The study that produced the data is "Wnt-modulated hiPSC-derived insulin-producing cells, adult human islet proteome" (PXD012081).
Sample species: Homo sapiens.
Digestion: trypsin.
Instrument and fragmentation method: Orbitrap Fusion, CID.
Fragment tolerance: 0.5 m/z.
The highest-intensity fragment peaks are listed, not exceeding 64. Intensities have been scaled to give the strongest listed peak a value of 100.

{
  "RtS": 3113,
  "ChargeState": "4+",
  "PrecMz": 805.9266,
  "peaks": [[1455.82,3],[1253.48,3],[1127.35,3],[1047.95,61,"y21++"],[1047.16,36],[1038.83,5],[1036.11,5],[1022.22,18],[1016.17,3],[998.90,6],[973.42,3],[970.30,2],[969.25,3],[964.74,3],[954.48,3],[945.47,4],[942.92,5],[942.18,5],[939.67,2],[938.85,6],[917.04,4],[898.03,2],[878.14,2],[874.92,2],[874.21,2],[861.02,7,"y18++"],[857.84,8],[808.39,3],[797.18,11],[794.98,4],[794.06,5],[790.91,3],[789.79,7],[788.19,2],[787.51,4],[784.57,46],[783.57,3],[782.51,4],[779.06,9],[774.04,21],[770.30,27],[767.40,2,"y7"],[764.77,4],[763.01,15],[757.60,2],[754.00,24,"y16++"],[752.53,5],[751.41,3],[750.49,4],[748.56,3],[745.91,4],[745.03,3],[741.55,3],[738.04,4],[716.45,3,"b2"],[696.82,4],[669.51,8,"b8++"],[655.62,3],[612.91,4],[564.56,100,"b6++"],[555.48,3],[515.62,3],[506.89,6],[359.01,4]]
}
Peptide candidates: {"(+229.16)-EK(+229.16)PAQDPLYDVPNASGGQAGGPQRPGR": 0.98}
Molecular formula: C133[13C]8H224N40[15N]2O44
Theoretical neutral mass: 3219.6791 Da
Error: -0.5 ppm
Cleavages seen: 6 of 26
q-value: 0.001
Source protein: Ras and Rab interactor 1 (RIN1, Q13671)
Species: Homo sapiens
Order not shown by the fragments: E1-K2, P3-D6, P7-L8, D10-V11, P12-G20, G21-R27